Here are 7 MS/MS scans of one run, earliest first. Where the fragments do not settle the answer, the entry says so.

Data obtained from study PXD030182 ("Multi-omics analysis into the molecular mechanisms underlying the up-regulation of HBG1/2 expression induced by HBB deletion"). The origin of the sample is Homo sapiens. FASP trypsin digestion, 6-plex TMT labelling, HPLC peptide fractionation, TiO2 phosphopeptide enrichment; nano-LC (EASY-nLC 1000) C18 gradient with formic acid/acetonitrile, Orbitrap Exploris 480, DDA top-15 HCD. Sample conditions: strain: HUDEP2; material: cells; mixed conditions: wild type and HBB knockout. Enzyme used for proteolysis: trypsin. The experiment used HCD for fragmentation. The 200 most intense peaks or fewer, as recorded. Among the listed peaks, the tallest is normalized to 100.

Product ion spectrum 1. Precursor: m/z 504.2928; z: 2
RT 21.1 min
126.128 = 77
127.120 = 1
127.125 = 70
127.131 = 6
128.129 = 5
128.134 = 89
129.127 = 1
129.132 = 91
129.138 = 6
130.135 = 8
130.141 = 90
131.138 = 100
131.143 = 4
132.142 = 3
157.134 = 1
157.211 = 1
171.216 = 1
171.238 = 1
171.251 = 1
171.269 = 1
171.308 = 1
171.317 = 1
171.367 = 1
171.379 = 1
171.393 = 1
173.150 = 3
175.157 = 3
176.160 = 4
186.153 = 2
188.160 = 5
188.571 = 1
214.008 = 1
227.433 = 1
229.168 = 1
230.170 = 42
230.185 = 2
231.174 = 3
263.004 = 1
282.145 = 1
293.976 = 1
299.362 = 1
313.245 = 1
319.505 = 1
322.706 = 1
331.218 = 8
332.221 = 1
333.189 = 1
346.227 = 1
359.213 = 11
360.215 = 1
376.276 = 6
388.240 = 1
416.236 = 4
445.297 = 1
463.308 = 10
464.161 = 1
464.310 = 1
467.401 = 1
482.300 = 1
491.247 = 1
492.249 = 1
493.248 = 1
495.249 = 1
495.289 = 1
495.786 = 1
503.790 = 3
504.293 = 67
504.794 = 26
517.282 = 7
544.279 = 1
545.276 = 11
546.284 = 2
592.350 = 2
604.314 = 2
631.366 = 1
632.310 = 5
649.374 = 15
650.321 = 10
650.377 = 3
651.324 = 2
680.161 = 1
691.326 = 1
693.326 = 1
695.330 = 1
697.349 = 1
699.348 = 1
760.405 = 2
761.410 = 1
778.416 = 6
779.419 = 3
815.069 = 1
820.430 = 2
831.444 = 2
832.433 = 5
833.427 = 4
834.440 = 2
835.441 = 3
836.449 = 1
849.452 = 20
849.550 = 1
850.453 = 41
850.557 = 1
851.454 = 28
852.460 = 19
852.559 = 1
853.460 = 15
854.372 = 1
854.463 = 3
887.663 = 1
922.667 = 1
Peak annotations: nothing assigned
Best hit: not identified

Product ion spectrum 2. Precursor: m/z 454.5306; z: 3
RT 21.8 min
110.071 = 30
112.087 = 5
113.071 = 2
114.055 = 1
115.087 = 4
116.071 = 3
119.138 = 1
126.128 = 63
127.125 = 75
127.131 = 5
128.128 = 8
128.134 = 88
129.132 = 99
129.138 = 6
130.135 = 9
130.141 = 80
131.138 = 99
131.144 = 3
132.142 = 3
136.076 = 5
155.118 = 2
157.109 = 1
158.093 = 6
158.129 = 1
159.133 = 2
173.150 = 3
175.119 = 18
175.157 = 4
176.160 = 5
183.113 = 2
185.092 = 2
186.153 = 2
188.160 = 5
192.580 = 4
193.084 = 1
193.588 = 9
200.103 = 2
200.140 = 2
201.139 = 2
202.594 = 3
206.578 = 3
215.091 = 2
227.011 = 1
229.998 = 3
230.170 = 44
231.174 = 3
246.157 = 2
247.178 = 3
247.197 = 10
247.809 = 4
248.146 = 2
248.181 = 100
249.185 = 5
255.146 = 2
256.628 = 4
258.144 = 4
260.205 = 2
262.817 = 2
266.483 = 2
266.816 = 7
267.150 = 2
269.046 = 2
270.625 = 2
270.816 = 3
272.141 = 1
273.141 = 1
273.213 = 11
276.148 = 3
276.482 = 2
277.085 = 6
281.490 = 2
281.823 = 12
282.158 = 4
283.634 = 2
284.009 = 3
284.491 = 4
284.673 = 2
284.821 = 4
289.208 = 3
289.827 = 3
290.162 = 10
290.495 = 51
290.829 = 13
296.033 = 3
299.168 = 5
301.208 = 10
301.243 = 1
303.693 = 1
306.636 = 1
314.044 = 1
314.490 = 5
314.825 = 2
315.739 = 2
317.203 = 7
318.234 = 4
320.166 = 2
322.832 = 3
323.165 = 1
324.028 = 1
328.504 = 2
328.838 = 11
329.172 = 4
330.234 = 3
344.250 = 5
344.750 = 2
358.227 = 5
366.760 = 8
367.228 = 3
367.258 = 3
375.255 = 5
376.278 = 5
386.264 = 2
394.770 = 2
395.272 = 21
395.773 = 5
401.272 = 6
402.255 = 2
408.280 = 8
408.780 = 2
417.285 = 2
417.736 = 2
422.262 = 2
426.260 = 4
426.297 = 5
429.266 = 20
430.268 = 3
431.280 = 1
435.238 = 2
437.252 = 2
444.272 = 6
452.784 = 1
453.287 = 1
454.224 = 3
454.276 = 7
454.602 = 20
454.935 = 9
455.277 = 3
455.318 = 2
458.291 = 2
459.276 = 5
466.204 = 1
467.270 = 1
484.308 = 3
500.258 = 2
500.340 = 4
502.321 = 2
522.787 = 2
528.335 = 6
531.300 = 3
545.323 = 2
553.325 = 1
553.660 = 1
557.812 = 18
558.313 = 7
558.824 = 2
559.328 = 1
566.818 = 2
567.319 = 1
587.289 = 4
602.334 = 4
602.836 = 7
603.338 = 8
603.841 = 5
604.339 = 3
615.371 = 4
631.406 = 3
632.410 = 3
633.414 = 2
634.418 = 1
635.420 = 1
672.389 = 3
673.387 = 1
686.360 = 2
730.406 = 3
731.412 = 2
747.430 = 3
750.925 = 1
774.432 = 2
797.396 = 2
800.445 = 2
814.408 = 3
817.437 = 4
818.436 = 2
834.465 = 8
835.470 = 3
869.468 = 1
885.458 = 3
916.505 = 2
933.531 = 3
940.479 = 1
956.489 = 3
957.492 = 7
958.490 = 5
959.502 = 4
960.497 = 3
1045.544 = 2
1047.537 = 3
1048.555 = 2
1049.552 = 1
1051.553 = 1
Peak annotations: nothing assigned
Best hit: unknown

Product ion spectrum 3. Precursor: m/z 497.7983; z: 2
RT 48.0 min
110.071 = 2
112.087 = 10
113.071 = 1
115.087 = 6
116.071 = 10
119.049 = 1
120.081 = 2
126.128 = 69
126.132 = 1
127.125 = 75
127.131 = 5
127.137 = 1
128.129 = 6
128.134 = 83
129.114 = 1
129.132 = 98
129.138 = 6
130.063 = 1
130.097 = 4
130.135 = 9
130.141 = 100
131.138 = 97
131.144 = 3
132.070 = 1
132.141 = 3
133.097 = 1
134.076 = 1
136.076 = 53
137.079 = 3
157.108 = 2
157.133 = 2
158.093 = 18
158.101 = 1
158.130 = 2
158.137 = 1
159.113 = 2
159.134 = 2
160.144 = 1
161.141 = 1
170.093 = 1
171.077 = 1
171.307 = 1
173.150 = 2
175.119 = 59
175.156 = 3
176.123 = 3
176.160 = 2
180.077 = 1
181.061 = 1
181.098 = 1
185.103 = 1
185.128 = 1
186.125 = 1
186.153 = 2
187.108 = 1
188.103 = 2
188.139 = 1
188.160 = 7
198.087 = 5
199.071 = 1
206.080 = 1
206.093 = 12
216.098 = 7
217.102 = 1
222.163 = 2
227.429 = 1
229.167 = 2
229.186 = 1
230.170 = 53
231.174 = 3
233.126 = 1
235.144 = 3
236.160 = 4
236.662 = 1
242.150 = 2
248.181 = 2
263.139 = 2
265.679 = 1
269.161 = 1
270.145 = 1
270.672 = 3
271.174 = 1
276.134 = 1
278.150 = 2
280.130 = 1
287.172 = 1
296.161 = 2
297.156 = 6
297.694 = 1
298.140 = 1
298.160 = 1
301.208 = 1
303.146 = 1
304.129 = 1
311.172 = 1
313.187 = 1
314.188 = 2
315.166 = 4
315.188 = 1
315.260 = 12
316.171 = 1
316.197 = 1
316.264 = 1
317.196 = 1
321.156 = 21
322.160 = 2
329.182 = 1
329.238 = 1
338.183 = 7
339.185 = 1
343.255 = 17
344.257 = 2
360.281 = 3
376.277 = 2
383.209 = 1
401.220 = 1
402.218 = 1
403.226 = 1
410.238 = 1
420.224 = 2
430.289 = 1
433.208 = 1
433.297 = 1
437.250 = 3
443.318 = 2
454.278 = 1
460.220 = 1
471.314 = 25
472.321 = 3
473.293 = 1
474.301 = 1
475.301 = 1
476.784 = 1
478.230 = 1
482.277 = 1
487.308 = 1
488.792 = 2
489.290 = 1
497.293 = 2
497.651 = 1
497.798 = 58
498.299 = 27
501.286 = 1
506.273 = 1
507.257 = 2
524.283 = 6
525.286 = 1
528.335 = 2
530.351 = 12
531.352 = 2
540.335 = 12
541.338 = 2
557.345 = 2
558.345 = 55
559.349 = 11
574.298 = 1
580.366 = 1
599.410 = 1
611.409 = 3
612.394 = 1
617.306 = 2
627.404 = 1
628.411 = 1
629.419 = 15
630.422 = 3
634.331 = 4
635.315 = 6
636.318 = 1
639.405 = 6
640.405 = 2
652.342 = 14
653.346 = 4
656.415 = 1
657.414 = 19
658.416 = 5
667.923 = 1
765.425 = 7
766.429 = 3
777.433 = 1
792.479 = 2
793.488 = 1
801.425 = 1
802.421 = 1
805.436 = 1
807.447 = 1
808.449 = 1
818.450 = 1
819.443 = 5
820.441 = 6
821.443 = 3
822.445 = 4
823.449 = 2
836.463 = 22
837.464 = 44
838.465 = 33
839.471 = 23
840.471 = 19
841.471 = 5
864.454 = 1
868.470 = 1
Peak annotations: nothing assigned
Best hit: not identified

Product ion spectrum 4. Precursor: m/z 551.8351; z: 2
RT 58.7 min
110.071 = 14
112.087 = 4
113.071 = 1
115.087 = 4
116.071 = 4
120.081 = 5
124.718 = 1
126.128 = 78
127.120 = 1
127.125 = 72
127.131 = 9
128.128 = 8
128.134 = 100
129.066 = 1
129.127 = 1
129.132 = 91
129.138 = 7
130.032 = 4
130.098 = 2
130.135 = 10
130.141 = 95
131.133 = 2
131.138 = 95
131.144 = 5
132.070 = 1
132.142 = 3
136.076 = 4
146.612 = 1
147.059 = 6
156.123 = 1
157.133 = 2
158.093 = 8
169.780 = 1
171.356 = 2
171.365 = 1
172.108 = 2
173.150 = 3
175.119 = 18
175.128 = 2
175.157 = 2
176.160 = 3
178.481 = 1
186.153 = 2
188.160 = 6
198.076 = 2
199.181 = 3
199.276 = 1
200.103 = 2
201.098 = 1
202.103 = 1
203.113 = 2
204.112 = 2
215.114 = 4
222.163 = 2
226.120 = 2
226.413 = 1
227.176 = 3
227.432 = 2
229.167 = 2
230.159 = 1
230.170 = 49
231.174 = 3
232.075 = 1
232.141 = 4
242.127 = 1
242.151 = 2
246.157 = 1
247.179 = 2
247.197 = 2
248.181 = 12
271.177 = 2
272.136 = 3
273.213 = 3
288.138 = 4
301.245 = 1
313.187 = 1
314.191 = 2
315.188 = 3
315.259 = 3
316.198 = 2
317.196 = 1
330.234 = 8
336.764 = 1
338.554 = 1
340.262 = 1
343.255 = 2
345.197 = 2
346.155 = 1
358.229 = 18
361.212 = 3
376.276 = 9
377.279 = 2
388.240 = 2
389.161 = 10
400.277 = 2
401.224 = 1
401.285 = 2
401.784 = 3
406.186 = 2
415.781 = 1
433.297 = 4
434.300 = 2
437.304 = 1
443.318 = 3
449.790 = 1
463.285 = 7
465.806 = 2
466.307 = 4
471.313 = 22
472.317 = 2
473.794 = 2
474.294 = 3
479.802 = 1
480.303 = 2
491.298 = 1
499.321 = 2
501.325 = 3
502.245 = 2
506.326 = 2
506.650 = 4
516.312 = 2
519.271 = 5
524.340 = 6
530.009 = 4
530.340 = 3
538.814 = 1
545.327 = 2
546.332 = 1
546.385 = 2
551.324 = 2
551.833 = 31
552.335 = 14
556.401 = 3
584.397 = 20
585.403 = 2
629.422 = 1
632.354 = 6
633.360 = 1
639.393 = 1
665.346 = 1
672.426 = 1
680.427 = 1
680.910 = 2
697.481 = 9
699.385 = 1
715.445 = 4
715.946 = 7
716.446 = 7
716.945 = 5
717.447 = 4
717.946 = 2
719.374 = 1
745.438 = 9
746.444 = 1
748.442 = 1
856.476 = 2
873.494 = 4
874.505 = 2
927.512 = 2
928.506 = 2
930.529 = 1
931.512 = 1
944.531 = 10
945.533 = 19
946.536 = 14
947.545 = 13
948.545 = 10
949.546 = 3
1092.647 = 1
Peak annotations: 175.119 -> y(1), 232.141 -> y(2), 406.186 -> y(3), 519.271 -> y(4), 632.354 -> y(5), 745.438 -> y(6), 358.229 -> b(1), 471.313 -> b(2), 584.397 -> b(3), 697.481 -> b(4), 158.093 -> y(1)-17, 215.114 -> y(2)-17, 389.161 -> y(3)-17, 502.245 -> y(4)-17, 330.234 -> a(1), 443.318 -> a(2), 556.401 -> a(3), 551.833 -> precursor^2, 340.262 -> internal III, 401.224 -> internal IIC[+71.0371], 112.087 -> immonium R-17, 230.170 -> whole tag, 126.128 -> reporter, 127.120 -> reporter, 127.125 -> reporter, 127.131 -> reporter, 128.128 -> reporter, 128.134 -> reporter, 129.127 -> reporter, 129.132 -> reporter, 129.138 -> reporter, 130.135 -> reporter, 130.141 -> reporter, 131.133 -> reporter, 131.138 -> reporter, 131.144 -> reporter, 132.142 -> reporter isotope, 231.174 -> whole tag isotope, 472.317 -> b(2) isotope, 552.335 -> precursor^2 isotope, 585.403 -> b(3) isotope, 633.360 -> y(5) isotope, 746.444 -> y(6) isotope
Best hit: [+229.1629]-QIIIC[+71.0371]GR [good]

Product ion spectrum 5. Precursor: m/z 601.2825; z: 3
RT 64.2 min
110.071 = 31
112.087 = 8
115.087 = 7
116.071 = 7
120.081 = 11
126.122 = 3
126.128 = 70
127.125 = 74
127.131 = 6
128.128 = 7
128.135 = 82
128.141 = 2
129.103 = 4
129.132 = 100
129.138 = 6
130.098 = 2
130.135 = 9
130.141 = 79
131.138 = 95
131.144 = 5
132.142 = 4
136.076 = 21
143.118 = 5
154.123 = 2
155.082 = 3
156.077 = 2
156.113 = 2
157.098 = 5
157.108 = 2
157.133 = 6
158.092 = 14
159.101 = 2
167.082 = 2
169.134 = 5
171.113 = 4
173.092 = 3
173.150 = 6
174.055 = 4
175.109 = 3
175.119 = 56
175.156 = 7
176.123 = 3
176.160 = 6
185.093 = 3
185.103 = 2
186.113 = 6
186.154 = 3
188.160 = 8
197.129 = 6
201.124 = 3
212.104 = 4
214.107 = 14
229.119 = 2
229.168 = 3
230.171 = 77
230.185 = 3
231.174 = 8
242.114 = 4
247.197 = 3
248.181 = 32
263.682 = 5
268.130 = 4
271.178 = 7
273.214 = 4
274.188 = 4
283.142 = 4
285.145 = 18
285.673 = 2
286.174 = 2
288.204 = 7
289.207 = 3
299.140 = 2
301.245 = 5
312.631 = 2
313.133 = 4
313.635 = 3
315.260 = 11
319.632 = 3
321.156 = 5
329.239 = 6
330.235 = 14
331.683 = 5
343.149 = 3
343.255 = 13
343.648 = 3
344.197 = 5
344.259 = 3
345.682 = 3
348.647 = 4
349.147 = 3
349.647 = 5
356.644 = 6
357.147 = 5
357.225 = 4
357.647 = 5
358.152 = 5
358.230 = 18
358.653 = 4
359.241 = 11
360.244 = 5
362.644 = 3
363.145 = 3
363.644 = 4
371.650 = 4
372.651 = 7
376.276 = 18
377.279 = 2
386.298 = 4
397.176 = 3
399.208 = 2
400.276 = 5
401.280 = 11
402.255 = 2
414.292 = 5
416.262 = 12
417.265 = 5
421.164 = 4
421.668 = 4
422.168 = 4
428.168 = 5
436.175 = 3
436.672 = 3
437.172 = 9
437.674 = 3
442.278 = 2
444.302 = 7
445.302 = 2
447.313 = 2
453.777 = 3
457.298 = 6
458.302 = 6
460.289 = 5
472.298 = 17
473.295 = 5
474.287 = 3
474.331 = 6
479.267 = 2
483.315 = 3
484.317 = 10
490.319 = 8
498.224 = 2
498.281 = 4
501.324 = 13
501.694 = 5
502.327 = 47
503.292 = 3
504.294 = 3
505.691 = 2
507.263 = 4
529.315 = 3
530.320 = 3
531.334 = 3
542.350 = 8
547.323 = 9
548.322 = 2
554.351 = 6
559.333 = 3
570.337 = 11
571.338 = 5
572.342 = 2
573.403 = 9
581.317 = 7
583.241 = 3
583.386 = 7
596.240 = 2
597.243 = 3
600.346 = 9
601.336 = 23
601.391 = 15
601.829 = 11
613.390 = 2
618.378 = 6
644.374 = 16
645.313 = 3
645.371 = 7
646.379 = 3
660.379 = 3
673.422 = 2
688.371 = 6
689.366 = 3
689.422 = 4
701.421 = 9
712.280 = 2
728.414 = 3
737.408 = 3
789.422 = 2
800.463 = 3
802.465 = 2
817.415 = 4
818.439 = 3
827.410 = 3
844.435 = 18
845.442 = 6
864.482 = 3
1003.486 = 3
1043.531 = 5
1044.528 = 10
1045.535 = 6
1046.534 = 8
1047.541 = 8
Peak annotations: nothing assigned
Best hit: none found

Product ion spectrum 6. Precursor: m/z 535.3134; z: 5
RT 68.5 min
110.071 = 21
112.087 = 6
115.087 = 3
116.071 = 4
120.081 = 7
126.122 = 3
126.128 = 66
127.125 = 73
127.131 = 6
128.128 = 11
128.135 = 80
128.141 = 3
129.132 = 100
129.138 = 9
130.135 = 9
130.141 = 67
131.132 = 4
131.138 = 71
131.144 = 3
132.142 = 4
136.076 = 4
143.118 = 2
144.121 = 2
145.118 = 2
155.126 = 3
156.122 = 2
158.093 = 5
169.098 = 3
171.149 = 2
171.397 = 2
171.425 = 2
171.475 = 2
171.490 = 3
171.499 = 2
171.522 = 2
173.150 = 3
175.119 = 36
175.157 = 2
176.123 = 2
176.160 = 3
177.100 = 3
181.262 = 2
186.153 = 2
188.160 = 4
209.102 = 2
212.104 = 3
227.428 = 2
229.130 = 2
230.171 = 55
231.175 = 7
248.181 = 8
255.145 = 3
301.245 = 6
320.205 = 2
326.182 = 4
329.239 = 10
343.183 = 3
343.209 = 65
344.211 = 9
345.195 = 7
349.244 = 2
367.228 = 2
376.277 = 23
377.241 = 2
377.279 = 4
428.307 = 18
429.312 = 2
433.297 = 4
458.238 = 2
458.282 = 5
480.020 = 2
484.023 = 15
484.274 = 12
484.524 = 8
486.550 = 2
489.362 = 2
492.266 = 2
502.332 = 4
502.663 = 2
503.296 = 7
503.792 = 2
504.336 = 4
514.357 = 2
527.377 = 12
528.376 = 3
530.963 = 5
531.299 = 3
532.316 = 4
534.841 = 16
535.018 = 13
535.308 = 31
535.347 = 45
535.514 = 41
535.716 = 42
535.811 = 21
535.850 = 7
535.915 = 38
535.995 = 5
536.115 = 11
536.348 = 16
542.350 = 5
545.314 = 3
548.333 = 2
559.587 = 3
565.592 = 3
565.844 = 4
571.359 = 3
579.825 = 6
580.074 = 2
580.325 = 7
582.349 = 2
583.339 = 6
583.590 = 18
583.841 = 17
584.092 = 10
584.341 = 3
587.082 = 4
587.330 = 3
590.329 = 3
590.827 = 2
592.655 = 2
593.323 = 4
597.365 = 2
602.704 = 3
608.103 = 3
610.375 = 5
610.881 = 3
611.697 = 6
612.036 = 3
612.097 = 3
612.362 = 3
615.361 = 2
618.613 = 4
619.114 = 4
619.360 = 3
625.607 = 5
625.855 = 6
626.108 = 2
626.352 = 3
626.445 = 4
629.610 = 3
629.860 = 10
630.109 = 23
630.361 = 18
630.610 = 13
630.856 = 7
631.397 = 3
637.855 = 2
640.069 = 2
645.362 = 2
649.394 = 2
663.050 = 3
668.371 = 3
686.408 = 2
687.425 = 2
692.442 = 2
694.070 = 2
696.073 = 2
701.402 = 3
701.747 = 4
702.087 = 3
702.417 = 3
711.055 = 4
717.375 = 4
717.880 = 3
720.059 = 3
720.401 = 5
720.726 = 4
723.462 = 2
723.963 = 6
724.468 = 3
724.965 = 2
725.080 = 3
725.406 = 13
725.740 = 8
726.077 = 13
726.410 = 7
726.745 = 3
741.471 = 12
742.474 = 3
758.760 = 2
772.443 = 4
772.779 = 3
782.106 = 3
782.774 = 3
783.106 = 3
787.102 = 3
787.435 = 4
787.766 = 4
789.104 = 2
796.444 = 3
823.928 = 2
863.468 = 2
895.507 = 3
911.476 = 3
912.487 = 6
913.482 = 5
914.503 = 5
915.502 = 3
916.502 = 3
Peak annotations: nothing assigned
Best hit: no reliable match

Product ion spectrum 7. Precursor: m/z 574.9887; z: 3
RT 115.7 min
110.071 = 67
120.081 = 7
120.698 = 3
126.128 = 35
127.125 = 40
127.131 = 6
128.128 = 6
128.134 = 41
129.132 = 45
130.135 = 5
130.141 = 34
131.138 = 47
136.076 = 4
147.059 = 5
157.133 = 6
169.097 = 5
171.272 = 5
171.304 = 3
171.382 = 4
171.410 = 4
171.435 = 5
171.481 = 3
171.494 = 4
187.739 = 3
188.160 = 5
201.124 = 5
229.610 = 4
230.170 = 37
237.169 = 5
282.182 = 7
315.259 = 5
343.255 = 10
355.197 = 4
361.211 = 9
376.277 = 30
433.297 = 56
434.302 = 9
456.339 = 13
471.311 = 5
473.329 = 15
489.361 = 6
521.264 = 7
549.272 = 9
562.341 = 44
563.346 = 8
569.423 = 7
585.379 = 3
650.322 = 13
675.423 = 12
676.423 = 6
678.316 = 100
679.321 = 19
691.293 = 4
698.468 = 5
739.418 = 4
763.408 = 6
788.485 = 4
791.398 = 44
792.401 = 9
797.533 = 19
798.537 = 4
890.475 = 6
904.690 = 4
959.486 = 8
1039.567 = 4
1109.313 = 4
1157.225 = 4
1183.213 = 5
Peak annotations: 376.277 -> y(1), 433.297 -> y(2), 562.341 -> y(3), 675.423 -> y(4), 361.211 -> b(1), 549.272 -> b(3), 678.316 -> b(4), 791.398 -> b(5), 890.475 -> b(6), 959.486 -> b(7)-18, 650.322 -> a(4), 763.408 -> a(5), 230.170 -> whole tag, 126.128 -> reporter, 127.125 -> reporter, 127.131 -> reporter, 128.128 -> reporter, 128.134 -> reporter, 129.132 -> reporter, 130.135 -> reporter, 130.141 -> reporter, 131.138 -> reporter, 434.302 -> y(2) isotope, 563.346 -> y(3) isotope, 676.423 -> y(4) isotope, 679.321 -> b(4) isotope, 792.401 -> b(5) isotope
Best hit: [TMT6plex]-MMGEIVSALEGK[TMT6plex] [firm]